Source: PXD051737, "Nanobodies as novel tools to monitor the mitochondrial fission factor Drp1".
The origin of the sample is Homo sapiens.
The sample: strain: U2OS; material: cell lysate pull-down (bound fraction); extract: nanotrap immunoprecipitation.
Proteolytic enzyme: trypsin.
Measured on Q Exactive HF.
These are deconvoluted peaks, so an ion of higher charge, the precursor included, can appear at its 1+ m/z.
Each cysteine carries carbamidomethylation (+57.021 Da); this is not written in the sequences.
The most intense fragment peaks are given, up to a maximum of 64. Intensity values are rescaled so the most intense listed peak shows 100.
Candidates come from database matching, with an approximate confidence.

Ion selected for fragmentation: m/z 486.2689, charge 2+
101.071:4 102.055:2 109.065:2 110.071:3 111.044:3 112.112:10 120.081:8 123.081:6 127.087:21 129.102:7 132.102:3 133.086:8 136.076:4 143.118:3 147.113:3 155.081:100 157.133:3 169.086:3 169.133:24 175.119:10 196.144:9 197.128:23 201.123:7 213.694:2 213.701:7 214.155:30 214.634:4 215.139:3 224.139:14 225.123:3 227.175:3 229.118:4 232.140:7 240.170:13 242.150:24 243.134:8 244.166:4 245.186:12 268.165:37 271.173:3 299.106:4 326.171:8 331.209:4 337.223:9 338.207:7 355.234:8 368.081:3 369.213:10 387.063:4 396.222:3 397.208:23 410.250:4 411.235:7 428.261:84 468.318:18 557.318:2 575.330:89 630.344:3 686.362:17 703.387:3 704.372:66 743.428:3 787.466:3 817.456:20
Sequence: (+26)-QIEKNWK (85%); alternatively something else (15%)
PTMs: an acetaldehyde adduct on the N-terminus
Calculated mass: 970.5236 Da
Precursor mass error: -0.4 ppm
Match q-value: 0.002
Source protein: HEAT repeat-containing protein 1 (HEATR1, Q9H583)
Location: 1832-1838
Protein's organism: Homo sapiens
Neutral mass: 970.523 Da
Stretches of unproven order: K4-W6
Peaks accounted for:
101.071 4 imm(Q)
102.055 2 imm(E)
109.065 2 ?
110.071 3 ?
111.044 3 ?
112.112 10 ?
120.081 8 ?
123.081 6 ?
127.087 21 a1
129.102 7 y1-H2O
132.102 3 ?
133.086 8 ?
136.076 4 ?
143.118 3 ?
147.113 3 y1
155.081 100 b1
157.133 3 ?
169.086 3 ?
169.133 24 ?
175.119 10 ?
196.144 9 ?
197.128 23 ?
201.123 7 ?
213.694 2 ?
213.701 7 ?
214.155 30 ?
214.634 4 ?
215.139 3 int(IE-CO)
224.139 14 ?
225.123 3 int(IE-H2O)
227.175 3 ?
229.118 4 ?
232.140 7 ?
240.170 13 a2
242.150 24 ?
243.134 8 int(IE)
244.166 4 ?
245.186 12 ?
268.165 37 b2
271.173 3 ?
299.106 4 ?
326.171 8 ?
331.209 4 ?
337.223 9 ?
338.207 7 ?
355.234 8 ?
368.081 3 ?
369.213 10 a3
387.063 4 ?
396.222 3 ?
397.208 23 b3
410.250 4 ?
411.235 7 ?
428.261 84 ?
468.318 18 ?
557.318 2 y4-H2O
575.330 89 y4
630.344 3 ?
686.362 17 y5-H2O
703.387 3 ?
704.372 66 y5
743.428 3 ?
787.466 3 ?
817.456 20 y6